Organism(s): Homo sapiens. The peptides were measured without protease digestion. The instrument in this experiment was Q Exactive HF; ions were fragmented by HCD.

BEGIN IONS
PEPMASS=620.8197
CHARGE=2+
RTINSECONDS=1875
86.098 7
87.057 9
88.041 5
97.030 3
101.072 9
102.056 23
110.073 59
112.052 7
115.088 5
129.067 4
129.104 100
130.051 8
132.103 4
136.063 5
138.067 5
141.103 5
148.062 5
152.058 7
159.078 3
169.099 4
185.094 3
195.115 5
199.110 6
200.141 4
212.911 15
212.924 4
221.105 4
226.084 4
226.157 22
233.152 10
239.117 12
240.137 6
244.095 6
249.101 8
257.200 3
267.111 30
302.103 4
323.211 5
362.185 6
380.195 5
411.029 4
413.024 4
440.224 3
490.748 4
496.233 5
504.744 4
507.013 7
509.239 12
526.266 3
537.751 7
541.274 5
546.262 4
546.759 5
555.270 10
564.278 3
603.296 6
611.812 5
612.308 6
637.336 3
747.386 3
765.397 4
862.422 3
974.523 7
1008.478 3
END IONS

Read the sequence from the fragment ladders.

At charge 2+, a precursor m/z of 620.8197 gives a neutral mass of 1239.625 Da.

The y series is read from the C-terminus and starts from water plus a proton (19.018):
y1 132.103: +113.085 = L/I
y2 233.152: +101.049 = T
y 974.523: +741.371 = a gap that this step does not resolve
Difference between MH+ and the last y ion: 266.11 = a gap that fits E + H (order open)

With a proton (1.007) as the starting point, the b ladder from the N-terminus reads:
b2 267.111: +266.104 = a gap that fits E + H (order open)
b3 380.195: +113.084 = L/I
b4 509.239: +129.044 = E
b5 637.336: +128.097 = K
b6 765.397: +128.061 = Q
b8 1008.478: +243.081 = a gap that fits D + Q, or E + N, or G + W (order open)
Gap between the last b ion and the whole peptide (MH+, less water): 214.14 = a gap that fits L/I + T (order open)

From these steps alone: <gap 266.104>LEKQ<gap 243.081>TL. Leu and Ile weigh the same, so both are written L.

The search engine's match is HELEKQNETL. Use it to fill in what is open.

266.104 Da is HE, whose residues add up to 266.102.
243.081 Da is NE, whose residues add up to 243.086.
Whole peptide: calculated 1239.610 Da, measured 1239.625.

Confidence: 99%
Peaks accounted for:
| m/z | ion |
|---|---|
| 132.103 | y1 |
| 233.152 | y2 |
| 974.523 | y8 |
| 267.111 | b2 |
| 380.195 | b3 |
| 509.239 | b4 |
| 637.336 | b5 |
| 765.397 | b6 |
| 440.224 | b7++ |
| 1008.478 | b8 |
| 504.744 | b8++ |
| 555.270 | b9++ |
| 249.101 | b2-H2O |
| 747.386 | b6-H2O |
| 496.233 | b8-NH3++ |
| 546.262 | b9-H2O++ |
| 546.759 | b9-NH3++ |
| 239.117 | a2 |
| 611.812 | precursor-H2O++ |
| 612.308 | precursor-NH3++ |
| 86.098 | imm(L/I) |
| 87.057 | imm(N) |
| 101.072 | imm(Q) |
| 102.056 | imm(E) |
| 110.073 | imm(H) |